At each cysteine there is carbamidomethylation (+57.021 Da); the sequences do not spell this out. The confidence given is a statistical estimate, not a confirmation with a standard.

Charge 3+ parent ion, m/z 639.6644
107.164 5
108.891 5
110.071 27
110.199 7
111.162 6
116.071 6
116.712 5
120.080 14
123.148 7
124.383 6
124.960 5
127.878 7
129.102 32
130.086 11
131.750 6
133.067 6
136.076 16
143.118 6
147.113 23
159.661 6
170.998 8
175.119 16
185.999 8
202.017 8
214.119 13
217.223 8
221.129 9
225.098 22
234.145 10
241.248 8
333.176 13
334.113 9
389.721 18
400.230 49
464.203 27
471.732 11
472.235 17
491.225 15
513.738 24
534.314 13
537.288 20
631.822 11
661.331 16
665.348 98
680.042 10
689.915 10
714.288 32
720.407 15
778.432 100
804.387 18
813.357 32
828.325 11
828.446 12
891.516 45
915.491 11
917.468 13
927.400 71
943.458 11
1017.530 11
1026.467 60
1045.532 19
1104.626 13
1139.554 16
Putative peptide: AGM(+15.99)H(+15.99)ADVVNVILGAHPQR
How sure: favoured
Neutral mass: 1915.971 Da
Peak assignments:
m/z 110.071: H immonium
m/z 175.119: y1
m/z 214.119: int VN
m/z 225.098: int H(+15.99)A
m/z 333.176: y6++
m/z 389.721: y7++
m/z 400.230: y3
m/z 464.203: b9++
m/z 513.738: b10++
m/z 537.288: y4
m/z 665.348: y6
m/z 714.288: b7
m/z 778.432: y7
m/z 813.357: b8
m/z 891.516: y8
m/z 927.400: b9
m/z 1026.467: b10
m/z 1104.626: y10
m/z 1139.554: b11

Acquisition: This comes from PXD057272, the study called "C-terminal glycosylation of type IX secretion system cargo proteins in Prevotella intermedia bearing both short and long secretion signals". The sample derives from Prevotella intermedia ATCC 25611 = DSM 20706. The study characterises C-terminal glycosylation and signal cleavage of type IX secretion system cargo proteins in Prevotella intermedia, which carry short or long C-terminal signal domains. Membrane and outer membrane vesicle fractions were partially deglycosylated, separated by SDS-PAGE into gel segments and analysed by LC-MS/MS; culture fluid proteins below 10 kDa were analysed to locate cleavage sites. Conditions of this sample: strain: ATCC 25611; medium: brain-heart infusion and tryptic soy broth with hemin, vitamin K and cysteine; time: 24 h growth. Proteolysis: trypsin. Measured on Orbitrap Fusion Lumos.